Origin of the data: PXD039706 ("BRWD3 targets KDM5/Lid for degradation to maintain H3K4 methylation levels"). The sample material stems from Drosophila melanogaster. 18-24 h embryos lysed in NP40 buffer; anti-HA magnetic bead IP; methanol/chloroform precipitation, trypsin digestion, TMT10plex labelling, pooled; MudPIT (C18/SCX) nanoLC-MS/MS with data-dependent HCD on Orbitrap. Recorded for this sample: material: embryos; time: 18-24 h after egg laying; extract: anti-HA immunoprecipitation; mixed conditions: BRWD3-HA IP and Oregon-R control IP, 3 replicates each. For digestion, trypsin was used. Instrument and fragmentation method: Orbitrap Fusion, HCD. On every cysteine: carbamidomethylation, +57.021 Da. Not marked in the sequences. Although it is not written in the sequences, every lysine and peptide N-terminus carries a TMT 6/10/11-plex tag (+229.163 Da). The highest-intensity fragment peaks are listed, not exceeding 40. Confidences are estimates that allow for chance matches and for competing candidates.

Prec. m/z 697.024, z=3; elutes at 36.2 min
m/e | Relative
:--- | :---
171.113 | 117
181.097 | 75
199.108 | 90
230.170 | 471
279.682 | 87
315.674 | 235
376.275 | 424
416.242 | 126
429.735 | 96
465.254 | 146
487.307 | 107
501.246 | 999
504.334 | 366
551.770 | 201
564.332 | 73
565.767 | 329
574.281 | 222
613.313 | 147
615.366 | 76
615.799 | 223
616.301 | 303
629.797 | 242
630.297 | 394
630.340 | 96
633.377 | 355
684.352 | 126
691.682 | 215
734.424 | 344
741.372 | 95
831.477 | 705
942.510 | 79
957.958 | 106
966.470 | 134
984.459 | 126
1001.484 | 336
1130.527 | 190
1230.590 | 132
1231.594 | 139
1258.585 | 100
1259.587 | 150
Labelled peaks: 376.275 [y1 +K], 504.334 [y2 +Q], 633.377 [y3 +E], 734.424 [y4 +T], 831.477 [y5 +P], 416.242 [y5^2+], 630.340 [b3 +ERD], 315.674 [b3^2+], 1001.484 [b7], 501.246 [b7^2+], 1130.527 [b8 +E], 565.767 [b8^2+], 1258.585 [b9 +Q], 629.797 [b9^2+], 487.307 [y2-NH3], 615.366 [y3-H2O], 942.510 [y6-NH3], 613.313 [b3-NH3], 684.352 [b4-NH3], 741.372 [b5-NH3], 984.459 [b7-NH3], 1230.590 [a9], 171.113 [internal PT-CO], 181.097 [internal PT-H2O], 199.108 [internal PT], 230.170 [intact tag], 1231.594 [a9 isotope], 1259.587 [b9 isotope]
Best match: ERDAGQDEQPTEQK
Match confidence: almost certain, 99%
Competing matches: none
Chemical formula: C80[13C]8H143N23[15N]2O33; Explained intensity: 76%